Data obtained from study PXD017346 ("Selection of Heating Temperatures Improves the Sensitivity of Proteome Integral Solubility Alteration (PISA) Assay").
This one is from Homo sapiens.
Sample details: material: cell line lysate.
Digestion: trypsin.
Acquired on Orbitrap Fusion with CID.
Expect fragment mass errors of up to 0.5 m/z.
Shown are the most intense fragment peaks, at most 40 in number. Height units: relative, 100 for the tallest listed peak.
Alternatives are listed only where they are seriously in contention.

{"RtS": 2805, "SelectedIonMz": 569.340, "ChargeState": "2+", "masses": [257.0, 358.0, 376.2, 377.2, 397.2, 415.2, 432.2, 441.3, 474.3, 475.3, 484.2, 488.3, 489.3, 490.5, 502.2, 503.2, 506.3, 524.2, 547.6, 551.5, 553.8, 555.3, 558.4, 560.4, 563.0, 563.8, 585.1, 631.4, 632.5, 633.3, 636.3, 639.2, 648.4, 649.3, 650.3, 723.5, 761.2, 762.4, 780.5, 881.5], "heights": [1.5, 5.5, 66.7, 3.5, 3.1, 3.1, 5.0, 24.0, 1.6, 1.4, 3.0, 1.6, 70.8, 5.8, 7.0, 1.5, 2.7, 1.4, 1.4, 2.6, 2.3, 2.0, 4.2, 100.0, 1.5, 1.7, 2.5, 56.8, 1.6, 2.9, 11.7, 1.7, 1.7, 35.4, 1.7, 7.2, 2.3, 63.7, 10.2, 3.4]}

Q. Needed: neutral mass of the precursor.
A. (m/z − 1.00728) × 2 = 1136.665 Da.

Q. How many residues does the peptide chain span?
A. Peptide length = 8 residues.

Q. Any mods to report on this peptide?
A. Yes. Modification entry: a TMT 6/10/11-plex tag on K8.

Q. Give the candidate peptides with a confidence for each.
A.
* SVLDSFLK[+229.1629], strong, 95%

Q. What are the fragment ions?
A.
m/z 560.4: parent-H2O^2+
m/z 489.3: y_2
m/z 376.2: y_1
m/z 762.4: b_7
m/z 631.4: b_6-H2O
m/z 649.3: b_6
m/z 636.3: y_3
m/z 723.5: y_4
m/z 502.2: b_5
m/z 377.2: y_1 isotope
m/z 397.2: b_4-H2O
m/z 415.2: b_4
m/z 484.2: b_5-H2O
m/z 650.3: b_6 isotope
m/z 632.5: b_6-H2O isotope
m/z 503.2: b_5 isotope

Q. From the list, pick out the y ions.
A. y1, y2, y3 and y4.

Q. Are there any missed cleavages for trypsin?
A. No, none.